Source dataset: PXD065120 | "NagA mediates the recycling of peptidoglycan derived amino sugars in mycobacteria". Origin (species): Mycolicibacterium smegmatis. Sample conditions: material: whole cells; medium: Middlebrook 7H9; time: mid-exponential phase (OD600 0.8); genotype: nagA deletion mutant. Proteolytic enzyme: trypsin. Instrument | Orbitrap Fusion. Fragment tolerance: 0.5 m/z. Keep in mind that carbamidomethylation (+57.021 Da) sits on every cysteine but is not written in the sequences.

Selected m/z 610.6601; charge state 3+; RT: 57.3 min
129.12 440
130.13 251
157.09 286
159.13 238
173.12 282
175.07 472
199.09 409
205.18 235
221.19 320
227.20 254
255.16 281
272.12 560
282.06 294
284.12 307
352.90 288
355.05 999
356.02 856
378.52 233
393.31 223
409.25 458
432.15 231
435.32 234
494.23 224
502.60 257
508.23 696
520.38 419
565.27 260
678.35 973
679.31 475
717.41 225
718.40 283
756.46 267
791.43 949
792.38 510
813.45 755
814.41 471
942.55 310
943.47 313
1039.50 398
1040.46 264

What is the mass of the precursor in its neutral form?
That works out to 1828.958 Da: (m/z − 1.00728) × 3.

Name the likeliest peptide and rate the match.
IGDAHLALPEGFTVHPR (99%)

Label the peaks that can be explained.
175.07 is y1, 272.12 is y2, 409.25 is y3, 205.18 is y3^2+, 508.23 is y4, 756.46 is y6, 813.45 is y7, 942.55 is y8, 1039.50 is y9, 520.38 is y9^2+, 494.23 is b5, 678.35 is b7, 791.43 is b8, 157.09 is y1-H2O, 679.31 is b7 iso1, 792.38 is b8 iso1, 814.41 is y7 iso1, 1040.46 is y9 iso1

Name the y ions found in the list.
y1, y2, y3, y4, y6, y7, y8 and y9.

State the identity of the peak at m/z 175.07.
At m/z 175.07: y1, corresponding to the last residue (R), charge 1+.

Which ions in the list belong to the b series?
b5, b7 and b8.